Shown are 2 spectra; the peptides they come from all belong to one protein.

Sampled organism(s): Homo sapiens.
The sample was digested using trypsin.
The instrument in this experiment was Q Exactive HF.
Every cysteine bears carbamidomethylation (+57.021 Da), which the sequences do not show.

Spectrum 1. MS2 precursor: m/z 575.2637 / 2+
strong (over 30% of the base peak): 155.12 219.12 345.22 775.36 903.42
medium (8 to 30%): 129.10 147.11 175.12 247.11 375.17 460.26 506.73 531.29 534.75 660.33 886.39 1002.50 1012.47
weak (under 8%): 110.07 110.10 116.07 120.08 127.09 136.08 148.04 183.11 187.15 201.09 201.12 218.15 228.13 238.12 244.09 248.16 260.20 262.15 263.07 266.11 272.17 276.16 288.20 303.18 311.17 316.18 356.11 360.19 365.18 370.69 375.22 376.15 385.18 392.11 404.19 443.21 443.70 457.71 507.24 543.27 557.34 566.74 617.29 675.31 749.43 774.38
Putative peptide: M[+15.9949]VQDEADGIR (secure)
Peaks accounted for: 175.12 [y1], 183.11 [b2-CH4SO], 201.09 [internal EA], 219.12 [a2], 228.13 [internal VQ], 244.09 [internal QD], 247.11 [b2], 288.20 [y2], 311.17 [b3-CH4SO], 345.22 [y3], 375.17 [b3], 443.21 [y8-H2O^2+], 460.26 [y4], 531.29 [y5], 543.27 [precursor-CH4SO^2+], 660.33 [y6], 775.36 [y7], 886.39 [y8-NH3], 903.42 [y8]

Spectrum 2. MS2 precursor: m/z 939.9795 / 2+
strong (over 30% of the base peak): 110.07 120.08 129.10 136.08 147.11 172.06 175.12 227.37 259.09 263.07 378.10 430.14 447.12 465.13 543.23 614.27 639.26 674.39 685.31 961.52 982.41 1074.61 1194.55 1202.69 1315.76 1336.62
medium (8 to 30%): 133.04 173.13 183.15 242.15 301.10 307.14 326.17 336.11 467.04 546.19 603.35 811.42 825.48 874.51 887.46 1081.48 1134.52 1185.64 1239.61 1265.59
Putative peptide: M[+15.9949]DDSVLQLSTVASELVR (secure)
Peaks accounted for: 175.12 [y1], 263.07 [b2], 378.10 [b3], 447.12 [b4-H2O], 465.13 [b4], 546.19 [b5-H2O], 603.35 [y5], 674.39 [y6], 874.51 [y8], 961.52 [y9], 1074.61 [y10], 1185.64 [y11-NH3], 1202.69 [y11], 1315.76 [y12]

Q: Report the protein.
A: Sorting nexin-33 (SNX33, Q8WV41).

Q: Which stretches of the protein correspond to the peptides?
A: MDDSVLQLSTVASELVR (388-404), MVQDEADGIR (508-517).

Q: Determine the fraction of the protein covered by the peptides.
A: The peptides include 27 of the 574 residues of the protein (5%).